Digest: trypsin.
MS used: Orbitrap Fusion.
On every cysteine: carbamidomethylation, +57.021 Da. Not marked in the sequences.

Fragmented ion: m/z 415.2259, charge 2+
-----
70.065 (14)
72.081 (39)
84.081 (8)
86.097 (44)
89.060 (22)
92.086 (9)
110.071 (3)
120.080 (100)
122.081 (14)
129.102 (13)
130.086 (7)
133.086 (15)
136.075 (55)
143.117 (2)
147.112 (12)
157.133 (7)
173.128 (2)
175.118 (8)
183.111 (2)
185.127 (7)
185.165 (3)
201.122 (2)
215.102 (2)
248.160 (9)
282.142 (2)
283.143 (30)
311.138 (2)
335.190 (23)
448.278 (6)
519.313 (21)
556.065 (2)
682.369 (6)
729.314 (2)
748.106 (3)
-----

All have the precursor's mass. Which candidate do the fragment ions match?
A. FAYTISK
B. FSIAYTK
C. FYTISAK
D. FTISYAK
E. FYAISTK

E, i.e. FYAISTK. In terms of matched b and y ions, the counts are 3 for A, 3 for B, 4 for C, 2 for D and 7 for E.

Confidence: secure, 99%
Assignments: 84.081 = imm(K-NH3); 86.097 = imm(L/I); 120.080 = imm(F); 129.102 = y1-H2O+; 130.086 = y1-NH3+; 136.075 = imm(Y); 147.112 = y1+; 157.133 = internal AI-CO; 173.128 = internal IS-CO; 183.111 = internal IS-H2O; 185.127 = internal AI; 201.122 = internal IS; 248.160 = y2+; 283.143 = a2+; 311.138 = b2+; 335.190 = y3+; 448.278 = y4+; 519.313 = y5+; 682.369 = y6+